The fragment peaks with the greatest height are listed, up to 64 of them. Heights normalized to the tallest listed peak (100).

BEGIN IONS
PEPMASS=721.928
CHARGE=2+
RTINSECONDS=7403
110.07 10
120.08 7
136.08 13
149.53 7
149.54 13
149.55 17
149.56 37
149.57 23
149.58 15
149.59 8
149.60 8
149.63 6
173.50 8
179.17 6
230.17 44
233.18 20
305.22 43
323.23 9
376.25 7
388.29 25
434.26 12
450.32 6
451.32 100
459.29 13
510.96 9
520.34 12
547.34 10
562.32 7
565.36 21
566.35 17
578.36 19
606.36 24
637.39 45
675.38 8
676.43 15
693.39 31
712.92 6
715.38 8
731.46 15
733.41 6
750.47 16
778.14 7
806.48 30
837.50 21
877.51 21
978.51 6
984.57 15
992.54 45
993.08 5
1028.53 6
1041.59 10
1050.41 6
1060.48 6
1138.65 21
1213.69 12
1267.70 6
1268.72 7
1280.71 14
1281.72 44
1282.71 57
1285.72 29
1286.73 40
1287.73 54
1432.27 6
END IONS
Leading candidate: [TMTpro]-PGFSIADK[TMTpro]
Match confidence: high
Modified residues: a TMTpro tag on the N-terminus and a TMTpro tag on K8 | Formula: C54[13C]14H109N11[15N]4O18 | Intensity explained: 40% | Cleavages seen: 7 of 7 | Precursor neutral mass: 1441.841 Da | Stretches of unproven order: none
Matched peaks:
120.08 → imm(F)
305.22 → intact tag
451.32 → y1
459.29 → b2
566.35 → y2
578.36 → a3
606.36 → b3
637.39 → y3
675.38 → b4-H2O
693.39 → b4
712.92 → precursor-H2O++
750.47 → y4
806.48 → b5
837.50 → y5
877.51 → b6
984.57 → y6
992.54 → b7
1041.59 → y7

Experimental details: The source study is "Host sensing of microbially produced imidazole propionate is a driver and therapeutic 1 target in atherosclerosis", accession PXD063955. Source species: Mus musculus. The sample was digested using trypsin. Spectra were acquired by HCD fragmentation; the instrument was Orbitrap Fusion.